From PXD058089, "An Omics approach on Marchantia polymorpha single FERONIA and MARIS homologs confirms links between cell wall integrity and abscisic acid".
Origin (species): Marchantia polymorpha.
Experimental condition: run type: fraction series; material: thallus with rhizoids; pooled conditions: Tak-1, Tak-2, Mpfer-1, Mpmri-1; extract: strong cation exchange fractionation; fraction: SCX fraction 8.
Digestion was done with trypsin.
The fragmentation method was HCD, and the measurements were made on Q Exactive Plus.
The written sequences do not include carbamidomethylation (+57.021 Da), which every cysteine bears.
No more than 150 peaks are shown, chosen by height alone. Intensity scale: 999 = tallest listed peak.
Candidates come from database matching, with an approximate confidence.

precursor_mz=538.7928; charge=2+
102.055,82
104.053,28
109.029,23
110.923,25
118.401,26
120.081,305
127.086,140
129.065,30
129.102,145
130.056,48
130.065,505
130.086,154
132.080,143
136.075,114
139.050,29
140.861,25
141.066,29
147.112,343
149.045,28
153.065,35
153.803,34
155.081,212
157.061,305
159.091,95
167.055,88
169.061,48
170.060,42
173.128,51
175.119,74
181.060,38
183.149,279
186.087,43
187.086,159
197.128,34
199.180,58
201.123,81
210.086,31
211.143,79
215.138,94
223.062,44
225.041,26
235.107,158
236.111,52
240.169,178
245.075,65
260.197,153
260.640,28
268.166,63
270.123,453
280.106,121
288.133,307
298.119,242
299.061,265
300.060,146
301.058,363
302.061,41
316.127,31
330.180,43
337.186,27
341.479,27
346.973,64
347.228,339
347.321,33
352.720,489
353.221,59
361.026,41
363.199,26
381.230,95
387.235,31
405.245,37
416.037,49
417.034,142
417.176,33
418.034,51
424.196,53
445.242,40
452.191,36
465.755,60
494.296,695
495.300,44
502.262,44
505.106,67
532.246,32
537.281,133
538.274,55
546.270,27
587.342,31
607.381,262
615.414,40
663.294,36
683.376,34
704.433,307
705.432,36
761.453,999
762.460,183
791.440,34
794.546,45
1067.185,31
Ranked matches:
1. EWGPIFSLK, firm, 99%
Mods: none; Calculated mass: 1075.5702 Da; Precursor error: +0.8 ppm; Share of listed intensity explained: 56%; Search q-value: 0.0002; Residues whose order the peaks leave open: E1-W2
Identified fragments:
m/z 102.06: a1
m/z 120.08: Imm-F
m/z 127.09: internal-GP-28
m/z 129.10: y1-18
m/z 130.09: y1-17
m/z 147.11: y1
m/z 155.08: internal-GP
m/z 159.09: Imm-W
m/z 173.13: internal-SL-28
m/z 183.15: internal-PI-28
m/z 201.12: internal-SL
m/z 211.14: internal-PI
m/z 235.11: internal-FS
m/z 236.11: internal-FS 13C
m/z 260.20: y2
m/z 268.17: internal-GPI
m/z 288.13: a2
m/z 298.12: b2-18
m/z 316.13: b2
m/z 347.23: y3
m/z 352.72: y6(2+)
m/z 353.22: y6(2+) 13C
m/z 381.23: y7(2+)
m/z 445.24: internal-PIFS
m/z 452.19: b4-18
m/z 465.76: y8-17(2+)
m/z 494.30: y4
m/z 495.30: y4 13C
m/z 607.38: y5
m/z 704.43: y6
m/z 705.43: y6 13C
m/z 761.45: y7
m/z 762.46: y7 13C